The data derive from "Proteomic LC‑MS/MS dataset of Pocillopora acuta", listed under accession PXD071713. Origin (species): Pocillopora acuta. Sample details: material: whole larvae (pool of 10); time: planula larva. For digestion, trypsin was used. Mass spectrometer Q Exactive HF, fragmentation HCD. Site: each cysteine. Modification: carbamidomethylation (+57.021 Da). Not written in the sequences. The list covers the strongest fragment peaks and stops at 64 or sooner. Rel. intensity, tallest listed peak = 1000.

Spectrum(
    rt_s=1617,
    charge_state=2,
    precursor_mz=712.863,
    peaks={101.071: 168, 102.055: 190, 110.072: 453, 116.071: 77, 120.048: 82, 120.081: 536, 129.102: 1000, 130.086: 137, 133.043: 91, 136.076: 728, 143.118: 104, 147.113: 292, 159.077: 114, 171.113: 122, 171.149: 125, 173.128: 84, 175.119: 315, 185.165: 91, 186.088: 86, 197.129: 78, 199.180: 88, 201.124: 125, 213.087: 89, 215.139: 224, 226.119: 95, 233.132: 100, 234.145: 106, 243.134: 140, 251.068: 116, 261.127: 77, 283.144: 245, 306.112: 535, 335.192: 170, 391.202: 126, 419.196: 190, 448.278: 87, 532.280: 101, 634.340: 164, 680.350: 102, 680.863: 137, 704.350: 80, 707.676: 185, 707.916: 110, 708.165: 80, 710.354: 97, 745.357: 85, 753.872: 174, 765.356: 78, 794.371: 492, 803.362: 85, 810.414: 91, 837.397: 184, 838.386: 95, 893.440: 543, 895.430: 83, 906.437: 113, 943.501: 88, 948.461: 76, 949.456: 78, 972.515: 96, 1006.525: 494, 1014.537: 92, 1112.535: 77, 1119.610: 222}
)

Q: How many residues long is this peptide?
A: It contains 13 residues.

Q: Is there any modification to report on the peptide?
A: Yes, modified as follows: oxidation on M3.

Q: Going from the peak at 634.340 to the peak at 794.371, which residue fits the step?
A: A residue mass of 160.031, that of cysteine (C) with carbamidomethylation, matches the observed gap of 160.031.

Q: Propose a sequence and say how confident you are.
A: TGM[Oxidation]ILVCGEITSK
Conf.: 99%
Alternative assignments: none close

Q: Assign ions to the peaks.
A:
m/z 129.10: y1-H2O
m/z 893.44: y8
m/z 306.11: b3
m/z 1006.53: y9
m/z 794.37: y7
m/z 147.11: y1
m/z 1119.61: y10
m/z 102.06: Imm-E
m/z 419.20: b4
m/z 335.19: y3
m/z 634.34: y6
m/z 130.09: y1-NH3
m/z 680.86: parent-CH4SO++
m/z 391.20: a4
m/z 159.08: b2
m/z 234.15: y2
m/z 532.28: b5
m/z 133.04: Imm-C(cam)
m/z 448.28: y4
m/z 704.35: parent-NH3++

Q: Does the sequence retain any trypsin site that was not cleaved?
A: No missed sites.

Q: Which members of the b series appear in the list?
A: b2, b3, b4 and b5.

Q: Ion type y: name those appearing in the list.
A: y1, y2, y3, y4, y6, y7, y8, y9 and y10.